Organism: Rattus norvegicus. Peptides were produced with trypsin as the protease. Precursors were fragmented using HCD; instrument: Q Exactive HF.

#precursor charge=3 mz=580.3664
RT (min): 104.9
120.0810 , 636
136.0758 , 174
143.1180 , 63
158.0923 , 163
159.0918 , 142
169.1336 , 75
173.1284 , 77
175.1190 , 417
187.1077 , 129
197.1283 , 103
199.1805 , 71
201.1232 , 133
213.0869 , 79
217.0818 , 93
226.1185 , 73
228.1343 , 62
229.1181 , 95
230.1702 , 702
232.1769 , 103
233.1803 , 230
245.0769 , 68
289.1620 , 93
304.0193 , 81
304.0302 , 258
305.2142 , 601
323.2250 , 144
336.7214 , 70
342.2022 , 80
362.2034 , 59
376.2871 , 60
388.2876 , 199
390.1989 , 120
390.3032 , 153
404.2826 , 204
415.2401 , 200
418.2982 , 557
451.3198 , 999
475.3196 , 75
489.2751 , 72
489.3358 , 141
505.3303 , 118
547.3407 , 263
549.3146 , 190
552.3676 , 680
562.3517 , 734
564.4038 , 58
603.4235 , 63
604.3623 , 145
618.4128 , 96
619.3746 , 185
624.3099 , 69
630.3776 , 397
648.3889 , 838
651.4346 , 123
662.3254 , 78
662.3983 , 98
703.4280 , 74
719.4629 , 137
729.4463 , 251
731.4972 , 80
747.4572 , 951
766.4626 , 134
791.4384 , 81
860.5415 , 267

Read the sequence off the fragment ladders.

The precursor ion (m/z 580.3664, charge 3+) has a neutral mass of 1738.077 Da.

y fragments, read from the C-terminus, starting with one water and one proton (19.018):
y1 451.3198: +432.3020 = K(+304.21)
y2 552.3676: +101.0478 = T
y3 651.4346: +99.0670 = V
y4 766.4626: +115.0280 = D
Last y -> MH+ (whole peptide): 972.62 = an unassigned stretch

Start at 1.007 (a proton) and follow the b series from the N-terminus:
b1 418.2982: +417.2909 = L/I with the terminal +304.21
b2 547.3407: +129.0425 = E
b3 648.3889: +101.0482 = T
b4 747.4572: +99.0683 = V
b5 860.5415: +113.0843 = L/I

Between the cleavages of b 860.5415 and y 766.4626, by the precursor mass: 113.09 = L/I

(+304.21)-LETVILDVTK(+304.21) is the matched peptide, and its calculated mass is 1738.074 Da. Caveat: nothing in these steps tells L from I.

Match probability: 99%
Assigned peaks: 173.1284 = int(TV-28) | 201.1232 = int(TV) | 229.1181 = int(LD) | 305.2142 = cleaved tag | 342.2022 = int(ILD) | 390.3032 = a1 | 418.2982 = b1 | 451.3198 = y1 | 547.3407 = b2 | 552.3676 = y2 | 630.3776 = b3-18 | 648.3889 = b3 | 651.4346 = y3 | 719.4629 = a4 | 729.4463 = b4-18 | 747.4572 = b4 | 766.4626 = y4 | 860.5415 = b5